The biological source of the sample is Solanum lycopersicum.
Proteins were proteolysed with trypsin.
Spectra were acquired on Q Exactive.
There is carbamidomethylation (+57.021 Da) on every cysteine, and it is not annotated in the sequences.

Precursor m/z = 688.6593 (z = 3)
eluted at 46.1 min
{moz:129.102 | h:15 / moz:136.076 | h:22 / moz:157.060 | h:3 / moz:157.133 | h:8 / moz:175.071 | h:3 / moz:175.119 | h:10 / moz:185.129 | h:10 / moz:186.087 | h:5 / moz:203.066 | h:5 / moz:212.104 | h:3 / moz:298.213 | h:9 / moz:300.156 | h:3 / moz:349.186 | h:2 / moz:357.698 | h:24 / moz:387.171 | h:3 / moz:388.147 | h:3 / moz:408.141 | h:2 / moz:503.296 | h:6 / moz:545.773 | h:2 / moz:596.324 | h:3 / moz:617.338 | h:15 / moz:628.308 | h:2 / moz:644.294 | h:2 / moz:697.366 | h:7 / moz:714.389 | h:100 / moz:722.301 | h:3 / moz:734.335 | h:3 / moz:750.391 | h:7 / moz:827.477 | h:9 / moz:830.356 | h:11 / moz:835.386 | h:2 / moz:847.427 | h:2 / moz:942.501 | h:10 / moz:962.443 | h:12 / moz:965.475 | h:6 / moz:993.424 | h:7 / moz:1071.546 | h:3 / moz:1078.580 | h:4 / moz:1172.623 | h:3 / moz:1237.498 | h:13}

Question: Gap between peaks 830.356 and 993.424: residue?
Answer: The match is tyrosine (Y): gap 163.068, residue mass 163.063.

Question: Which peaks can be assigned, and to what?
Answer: 136.076 [immonium Y], 175.071 [a2], 175.119 [y1], 186.087 [internal GQ], 203.066 [b2], 212.104 [internal PN], 349.186 [y6-17^2], 357.698 [y6^2], 388.147 [b4], 408.141 [internal YED], 503.296 [y4], 617.338 [y5], 644.294 [b6], 697.366 [y6-17], 714.389 [y6], 827.477 [y7], 830.356 [b8], 942.501 [y8], 993.424 [b9], 1071.546 [y9], 1237.498 [b11]

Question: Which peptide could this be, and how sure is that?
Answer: SDGQQKDAYEDLPNSQIR (near certain, 99%)

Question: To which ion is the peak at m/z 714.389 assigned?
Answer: That peak, m/z 714.389, is y6: the last 6 residues (PNSQIR), charge 1+.

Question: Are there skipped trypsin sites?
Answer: n = 1; after K6.

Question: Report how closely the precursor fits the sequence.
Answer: Error in ppm: +0.2 (calculated m/z 688.6591).

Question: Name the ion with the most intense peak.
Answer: The peak at m/z 714.389 comes from y6, that is, the last 6 residues (PNSQIR), charge 1+.